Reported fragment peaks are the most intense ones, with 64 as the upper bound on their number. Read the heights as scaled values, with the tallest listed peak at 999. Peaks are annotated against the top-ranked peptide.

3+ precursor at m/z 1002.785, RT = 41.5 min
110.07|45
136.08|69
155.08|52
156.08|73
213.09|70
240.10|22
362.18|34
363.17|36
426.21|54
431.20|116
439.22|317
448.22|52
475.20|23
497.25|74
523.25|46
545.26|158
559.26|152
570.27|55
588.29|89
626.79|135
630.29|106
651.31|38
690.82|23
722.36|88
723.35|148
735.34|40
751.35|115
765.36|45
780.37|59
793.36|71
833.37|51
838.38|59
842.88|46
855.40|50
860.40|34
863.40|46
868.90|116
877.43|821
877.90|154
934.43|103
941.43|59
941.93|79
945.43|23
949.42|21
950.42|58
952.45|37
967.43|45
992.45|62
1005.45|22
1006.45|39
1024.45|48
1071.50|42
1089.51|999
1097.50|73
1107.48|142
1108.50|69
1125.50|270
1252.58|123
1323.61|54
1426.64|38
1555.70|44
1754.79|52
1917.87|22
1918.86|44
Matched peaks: 156.08: y1+, 426.21: y4+, 497.25: y5+, 723.35: y7+, 362.18: y7++, 780.37: y8+, 877.43: y9+, 439.22: y9++, 992.45: y10+, 1089.51: y11+, 545.26: y11++, 1252.58: y12+, 626.79: y12++, 1323.61: y13+, 941.43: y18++, 475.20: b4+, 588.29: b5+, 751.35: b6+, 838.38: b7+, 967.43: b8+, 1024.45: b9+, 1125.50: b10+, 1426.64: b13+, 1555.70: b14+, 1754.79: b16+, 877.90: b16++, 860.40: y9-NH3+, 1071.50: y11-H2O+, 570.27: b5-H2O+, 949.42: b8-H2O+, 1006.45: b9-H2O+, 1107.48: b10-H2O+, 833.37: b15-H2O++, 868.90: b16-H2O++, 950.42: b17-H2O++, 1097.50: a10+, 155.08: internal-PG, 213.09: internal-PD, 363.17: internal-QAY, 431.20: internal-PGFE, 523.25: internal-PGPEAA, 559.26: internal-PGFEQ, 630.29: internal-PGFEQA, 110.07: imm(H), 136.08: imm(Y), 941.93: y18++ 13C
Best candidate: YSHSLYSEGTPGFEQAYPDPGPEAAQAH (confident, 99%)
Monoisotopic mass: 3005.3104 Da; Explained intensity: 87%; From protein: Lysyl oxidase homolog 1 (LOXL1, Q08397); Protein positions: 274-301; Species: Homo sapiens; Measured neutral mass: 3005.333 Da; Residues the ladder does not order: Y1-S4, P11-F13, P22-E23, A25-A27

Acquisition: Biological source: Homo sapiens. Fragmentation used: HCD.